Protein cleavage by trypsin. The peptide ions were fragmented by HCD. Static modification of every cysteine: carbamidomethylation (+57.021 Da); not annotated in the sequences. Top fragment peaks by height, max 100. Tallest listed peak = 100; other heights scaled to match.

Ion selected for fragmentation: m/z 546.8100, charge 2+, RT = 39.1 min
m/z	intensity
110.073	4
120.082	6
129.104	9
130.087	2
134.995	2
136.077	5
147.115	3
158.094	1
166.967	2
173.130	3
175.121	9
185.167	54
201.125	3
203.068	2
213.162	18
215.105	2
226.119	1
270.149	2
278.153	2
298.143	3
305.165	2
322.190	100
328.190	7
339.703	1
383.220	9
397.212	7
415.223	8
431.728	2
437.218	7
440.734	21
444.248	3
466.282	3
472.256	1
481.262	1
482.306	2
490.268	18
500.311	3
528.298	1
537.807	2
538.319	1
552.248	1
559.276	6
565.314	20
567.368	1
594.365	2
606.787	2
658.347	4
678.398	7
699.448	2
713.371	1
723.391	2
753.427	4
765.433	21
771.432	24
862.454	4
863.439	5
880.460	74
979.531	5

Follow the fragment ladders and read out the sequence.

Since the precursor at m/z 546.8100 has charge 2+, its neutral mass is 1091.605 Da.

Stepping through the y ions from the C-terminus, beginning from water plus a proton (19.018):
y1 175.121: +156.103 = R
y2 322.190: +147.069 = F
y3 437.218: +115.028 = D
y4 565.314: +128.096 = K
y5 678.398: +113.084 = L/I
y6 765.433: +87.035 = S
y7 880.460: +115.027 = D
y8 979.531: +99.071 = V
Subtract the last y ion from the whole peptide (MH+): 113.08 = L/I

Starting from a proton (1.007), the b series reads from the N-terminus:
b2 213.162: +212.155 = perhaps L/I + V (order unknown)
b3 328.190: +115.028 = D
b4 415.223: +87.033 = S
b? 771.432: +356.209 = unidentified residues
Step from the final b ion to the whole peptide (MH+ - H2O): 303.17 = perhaps F + R (order unknown)

It matches LVDSIKDFR, which is 1091.598 Da by calculation. Telling L from I takes more than these masses.

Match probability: 99%
Matched peaks: imm. F 120.082, y1-NH3 158.094, SI-CO internal 173.130, y1 175.121, a2 185.167, SI internal 201.125, DS internal 203.068, b2 213.162, VD internal 215.105, y2-NH3 305.165, y2 322.190, b3 328.190, y5^2 339.703, y6^2 383.220, b4-H2O 397.212, b4 415.223, y7-H2O^2 431.728, y3 437.218, y7^2 440.734, DSIK internal 444.248, y8-H2O^2 481.262, y8^2 490.268, p-H2O^2 537.807, y4 565.314, y5 678.398, b7-H2O 753.427, y6 765.433, b7 771.432, y7-H2O 862.454, y7-NH3 863.439, y7 880.460, y8 979.531